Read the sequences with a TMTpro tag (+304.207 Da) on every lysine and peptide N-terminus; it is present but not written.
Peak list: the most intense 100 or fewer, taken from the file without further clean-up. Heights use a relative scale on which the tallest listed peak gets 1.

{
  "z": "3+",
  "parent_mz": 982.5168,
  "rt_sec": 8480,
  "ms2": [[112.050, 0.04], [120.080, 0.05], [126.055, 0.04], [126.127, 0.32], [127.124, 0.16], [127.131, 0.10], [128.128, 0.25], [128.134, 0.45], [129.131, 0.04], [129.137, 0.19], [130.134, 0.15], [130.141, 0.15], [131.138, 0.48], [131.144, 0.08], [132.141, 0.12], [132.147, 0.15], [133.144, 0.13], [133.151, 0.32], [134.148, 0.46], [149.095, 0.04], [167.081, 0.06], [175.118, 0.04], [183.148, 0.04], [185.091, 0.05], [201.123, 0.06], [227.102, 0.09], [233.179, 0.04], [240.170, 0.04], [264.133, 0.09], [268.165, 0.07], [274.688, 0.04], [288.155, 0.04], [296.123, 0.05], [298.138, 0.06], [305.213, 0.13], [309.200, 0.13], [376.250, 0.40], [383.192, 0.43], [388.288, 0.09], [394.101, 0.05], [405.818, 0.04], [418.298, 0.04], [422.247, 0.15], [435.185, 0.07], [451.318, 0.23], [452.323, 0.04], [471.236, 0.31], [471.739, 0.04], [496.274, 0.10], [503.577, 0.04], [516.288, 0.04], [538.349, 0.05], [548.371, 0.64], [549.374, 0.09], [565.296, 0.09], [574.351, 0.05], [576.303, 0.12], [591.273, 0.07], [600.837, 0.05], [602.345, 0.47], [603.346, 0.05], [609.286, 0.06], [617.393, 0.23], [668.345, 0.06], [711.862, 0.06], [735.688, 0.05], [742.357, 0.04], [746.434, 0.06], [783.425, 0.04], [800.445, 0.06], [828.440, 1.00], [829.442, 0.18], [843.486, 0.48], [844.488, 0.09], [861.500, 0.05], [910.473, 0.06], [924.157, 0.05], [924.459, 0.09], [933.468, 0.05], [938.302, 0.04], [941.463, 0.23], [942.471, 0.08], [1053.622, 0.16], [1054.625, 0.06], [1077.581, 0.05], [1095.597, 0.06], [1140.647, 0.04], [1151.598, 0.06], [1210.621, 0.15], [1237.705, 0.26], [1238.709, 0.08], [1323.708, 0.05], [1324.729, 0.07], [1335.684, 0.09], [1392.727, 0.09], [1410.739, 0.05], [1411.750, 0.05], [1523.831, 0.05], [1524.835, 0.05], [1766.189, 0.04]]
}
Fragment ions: y1 +K (451.318), y2 +P (548.371), y2++ (274.688), y5 +PES[+79.9663] (941.463), y5++ (471.236), y7 +PL (1151.598), y7++ (576.303), y9 +PS (1335.684), y9++ (668.345), y10++ +S (711.862), b1 +A (376.250), b3 +PE (602.345), b5 +PE (828.440), b8 +PGL (1095.597), b9 +D (1210.621), b10 +L (1323.708), b11 +S (1410.739), b12 +L (1523.831), y3-H3PO4 (617.393), y3-H3PO4++ (309.200), y4-H3PO4 (746.434), y5-H3PO4 (843.486), y5-H3PO4++ (422.247), y7-H3PO4 (1053.622), y8-H3PO4 (1140.647), y9-H3PO4 (1237.705), y10-H3PO4 (1324.729), b8-H2O (1077.581), b11-H2O (1392.727), a3 (574.351), a5 (800.445), SP-H2O internal (167.081), SP internal (185.091), LS internal (201.123), PE internal (227.102), PGL internal (268.165), SLS internal (288.155), PGLD internal (383.192), PES[+79.9663] internal (394.101), PGLDL internal (496.274), PEPGLD internal (609.286), intact tag (305.213), tag reporter (126.127), tag reporter (127.124), tag reporter (127.131), tag reporter (128.128), tag reporter (128.134), tag reporter (129.131), tag reporter (129.137), tag reporter (130.134), tag reporter (130.141), tag reporter (131.138), tag reporter (131.144), tag reporter (132.141), tag reporter (132.147), tag reporter (133.144), tag reporter (133.151), tag reporter (134.148), y1 isotope (452.323), y5++ isotope (471.739), y2 isotope (549.374), b3 isotope (603.346), b5 isotope (829.442), y5-H3PO4 isotope (844.488), y5 isotope (942.471), y7-H3PO4 isotope (1054.625), y9-H3PO4 isotope (1238.709), b11 isotope (1411.750), b12 isotope (1524.835)
Sequence: APEPEPGLDLSLSPSPLPES[+79.9663]PK
Probability correct: 99%
Modified residues: phosphorylation on S20; Theoretical neutral mass: 2944.5332 Da; Explained intensity: 87%; Bond coverage: 13 of 21; Precursor neutral mass: 2944.529 Da; Residues the ladder does not order: P2-E3, P4-E5, P6-L8, P14-S15, P16-L17, P18-S20

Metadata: Phosphoproteomics runs (pSer/pThr/pTyr) of TMT-labelled multiplexed samples, acquired in several TMT batches, each fractionated before LC-MS. TMT-labelled peptides enriched for phosphopeptides (pS/pT/pY), fractionated, analysed by LC-MS with a 180 min gradient. Sample conditions: fraction: 1. Protease for the digest: trypsin. MS/MS fragmentation: HCD.